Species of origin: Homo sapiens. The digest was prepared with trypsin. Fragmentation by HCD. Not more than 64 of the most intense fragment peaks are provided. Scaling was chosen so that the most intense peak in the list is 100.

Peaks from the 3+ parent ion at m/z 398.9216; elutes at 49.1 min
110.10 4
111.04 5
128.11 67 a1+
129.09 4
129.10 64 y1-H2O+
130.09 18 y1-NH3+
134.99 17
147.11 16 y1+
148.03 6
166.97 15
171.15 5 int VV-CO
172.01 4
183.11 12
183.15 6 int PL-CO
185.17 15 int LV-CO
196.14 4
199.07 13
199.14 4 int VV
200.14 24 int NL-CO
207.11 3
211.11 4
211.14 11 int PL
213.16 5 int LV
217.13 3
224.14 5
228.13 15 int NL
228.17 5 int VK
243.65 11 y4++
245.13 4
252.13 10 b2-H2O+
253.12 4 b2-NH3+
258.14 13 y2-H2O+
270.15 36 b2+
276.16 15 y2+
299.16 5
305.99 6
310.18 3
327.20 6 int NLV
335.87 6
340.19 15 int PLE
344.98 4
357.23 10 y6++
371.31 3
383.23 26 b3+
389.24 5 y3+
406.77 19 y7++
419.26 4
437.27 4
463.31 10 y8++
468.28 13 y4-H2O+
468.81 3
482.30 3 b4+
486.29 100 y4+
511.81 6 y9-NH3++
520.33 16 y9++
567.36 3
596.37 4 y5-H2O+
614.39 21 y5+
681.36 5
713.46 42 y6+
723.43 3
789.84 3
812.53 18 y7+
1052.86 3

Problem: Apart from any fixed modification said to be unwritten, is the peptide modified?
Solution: Yes. What should be reported: acetylation on the N-terminus.

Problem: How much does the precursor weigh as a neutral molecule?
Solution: Result 1193.743 Da; calc: (m/z − 1.00728) × 3.

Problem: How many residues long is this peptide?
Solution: The peptide has 10 residues.

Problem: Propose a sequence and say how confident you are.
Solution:
  [Acetyl]-LNLVVKPLEK - confident

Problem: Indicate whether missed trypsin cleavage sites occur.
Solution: No site was missed.